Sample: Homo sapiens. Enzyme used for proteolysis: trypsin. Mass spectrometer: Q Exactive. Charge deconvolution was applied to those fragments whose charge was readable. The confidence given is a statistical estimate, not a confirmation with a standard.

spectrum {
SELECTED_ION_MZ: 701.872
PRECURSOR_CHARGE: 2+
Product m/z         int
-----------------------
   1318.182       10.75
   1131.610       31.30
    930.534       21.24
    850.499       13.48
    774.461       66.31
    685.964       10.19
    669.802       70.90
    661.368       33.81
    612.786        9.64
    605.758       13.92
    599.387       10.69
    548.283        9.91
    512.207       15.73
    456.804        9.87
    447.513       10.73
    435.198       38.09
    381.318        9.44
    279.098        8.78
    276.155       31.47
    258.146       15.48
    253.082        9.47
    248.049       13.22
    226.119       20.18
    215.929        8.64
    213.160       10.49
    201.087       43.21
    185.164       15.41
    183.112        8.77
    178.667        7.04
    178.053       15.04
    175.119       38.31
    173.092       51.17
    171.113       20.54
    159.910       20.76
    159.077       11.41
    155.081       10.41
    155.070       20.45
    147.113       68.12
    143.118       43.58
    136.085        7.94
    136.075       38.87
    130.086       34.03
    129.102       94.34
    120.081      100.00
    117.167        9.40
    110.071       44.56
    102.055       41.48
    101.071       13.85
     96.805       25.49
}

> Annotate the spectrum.
y1+ at 175.119 | y3+ at 435.198 | y4+ at 548.283 | y5+ at 661.368 | y6+ at 774.461 | y8+ at 930.534 | y10+ at 1131.610 | b2+ at 201.087 | b6-H2O+ at 512.207 | a1+ at 102.055 | a2+ at 173.092

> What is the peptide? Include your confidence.
EAASNGVLLLMER, probability 99%

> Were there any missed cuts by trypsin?
The peptide contains none.